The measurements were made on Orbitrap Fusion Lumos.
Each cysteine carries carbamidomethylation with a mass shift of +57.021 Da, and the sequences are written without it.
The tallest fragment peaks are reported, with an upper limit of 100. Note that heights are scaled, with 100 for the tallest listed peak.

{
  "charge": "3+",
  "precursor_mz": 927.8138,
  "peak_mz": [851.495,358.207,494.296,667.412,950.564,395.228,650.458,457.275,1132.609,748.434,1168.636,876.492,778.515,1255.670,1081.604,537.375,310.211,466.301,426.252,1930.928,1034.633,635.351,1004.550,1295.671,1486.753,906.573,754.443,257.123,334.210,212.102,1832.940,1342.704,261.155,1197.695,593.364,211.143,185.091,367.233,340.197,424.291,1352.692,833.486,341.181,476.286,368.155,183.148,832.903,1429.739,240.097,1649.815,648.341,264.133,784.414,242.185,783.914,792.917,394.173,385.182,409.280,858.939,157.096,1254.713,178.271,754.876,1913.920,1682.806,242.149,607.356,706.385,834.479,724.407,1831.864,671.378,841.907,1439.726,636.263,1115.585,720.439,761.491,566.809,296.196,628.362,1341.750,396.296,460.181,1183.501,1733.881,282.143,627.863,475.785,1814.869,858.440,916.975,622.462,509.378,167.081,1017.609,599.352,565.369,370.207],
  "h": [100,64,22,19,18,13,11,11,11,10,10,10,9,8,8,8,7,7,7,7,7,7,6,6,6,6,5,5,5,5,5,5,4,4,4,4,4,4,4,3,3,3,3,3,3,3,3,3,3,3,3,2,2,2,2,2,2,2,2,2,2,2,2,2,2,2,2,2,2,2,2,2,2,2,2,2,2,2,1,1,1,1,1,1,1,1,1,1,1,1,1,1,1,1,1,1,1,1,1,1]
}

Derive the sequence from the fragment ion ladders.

For the precursor at m/z 927.8138 in charge state 3+, the neutral mass is 2780.420 Da.

For the y series, read from the C-terminus and start from water plus a proton (19.018):
y2 261.155: +242.137 = a mass that would fit E + L/I, or K + N
y3 358.207: +97.052 = P
y4 457.275: +99.068 = V
y6 667.412: +210.137 = a mass that would fit L/I + P
y7 754.443: +87.031 = S
y8 851.495: +97.052 = P
y9 950.564: +99.069 = V
y10 1081.604: +131.040 = M
y11 1168.636: +87.032 = S
y12 1255.670: +87.034 = S
y13 1342.704: +87.034 = S
y14 1429.739: +87.035 = S
y15 1486.753: +57.014 = G
y16 1649.815: +163.062 = Y
Final y -> MH+: 1131.61 = a gap (residues unknown)

Beginning at a proton (1.007), read the b ions from the N-terminus:
b2 242.185: +241.178 = a mass that would fit K + L/I
b? 635.351: +393.166 = a gap (residues unknown)
b? 748.434: +113.083 = L/I
b? 876.492: +128.058 = Q
b? 1004.550: +128.058 = Q
b? 1132.609: +128.059 = Q
b? 1295.671: +163.062 = Y
b? 1352.692: +57.021 = G
b? 1439.726: +87.034 = S
b? 1831.864: +392.138 = a gap (residues unknown)
b? 1930.928: +99.064 = V

What the steps support is [241.178 Da][393.166 Da]LQQQYGSSSSMVPS[210.137 Da]VP[242.137 Da]; they leave the rest open. Each L may be isoleucine.

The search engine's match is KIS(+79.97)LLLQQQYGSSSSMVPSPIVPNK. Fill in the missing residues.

KI weighs 241.179, for the gap of 241.178.
S(+79.97)LL weighs 393.166, for the gap of 393.166.
PI weighs 210.137, for the gap of 210.137.
NK weighs 242.138, for the gap of 242.137.
Its calculated mass is 2780.418 Da, and the precursor gives 2780.420.

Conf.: 99%
Fragment ions:
* 261.155 = y2
* 358.207 = y3
* 457.275 = y4
* 667.412 = y6
* 334.210 = y6++
* 754.443 = y7
* 851.495 = y8
* 426.252 = y8++
* 950.564 = y9
* 475.785 = y9++
* 1081.604 = y10
* 1168.636 = y11
* 1255.670 = y12
* 1342.704 = y13
* 1429.739 = y14
* 1486.753 = y15
* 1649.815 = y16
* 242.185 = b2
* 635.351 = b5
* 748.434 = b6
* 876.492 = b7
* 1004.550 = b8
* 1132.609 = b9
* 566.809 = b9++
* 1295.671 = b10
* 648.341 = b10++
* 1352.692 = b11
* 1439.726 = b12
* 1831.864 = b16
* 1930.928 = b17
* 340.197 = y3-H2O
* 341.181 = y3-NH3
* 833.486 = y8-H2O
* 424.291 = b4-H3PO4
* 537.375 = b5-H3PO4
* 650.458 = b6-H3PO4
* 778.515 = b7-H3PO4
* 906.573 = b8-H3PO4
* 1034.633 = b9-H3PO4
* 1115.585 = b9-NH3
* 1197.695 = b10-H3PO4
* 599.352 = b10-H3PO4++
* 1254.713 = b11-H3PO4
* 627.863 = b11-H3PO4++
* 1341.750 = b12-H3PO4
* 671.378 = b12-H3PO4++
* 754.876 = b13-H2O++
* 1682.806 = b15-H2O
* 841.907 = b15-H2O++
* 1733.881 = b16-H3PO4
* 1832.940 = b17-H3PO4
* 916.975 = b17-H3PO4++
* 607.356 = a5
* 720.439 = a6
* 157.096 = int PS-CO
* 167.081 = int PS-H2O
* 183.148 = int PI-CO
* 185.091 = int PS
* 211.143 = int PI
* 212.102 = int PN
* 242.149 = int LQ
* 257.123 = int QQ
* 264.133 = int PSP-H2O
* 282.143 = int PSP
* 310.211 = int PIV
* 370.207 = int LQQ
* 385.182 = int QQQ
* 394.173 = int IS(+79.97)L
* 395.228 = int PSPI
* 494.296 = int PSPIV
* 628.362 = b11-H3PO4++ iso1
* 834.479 = y8-H2O iso1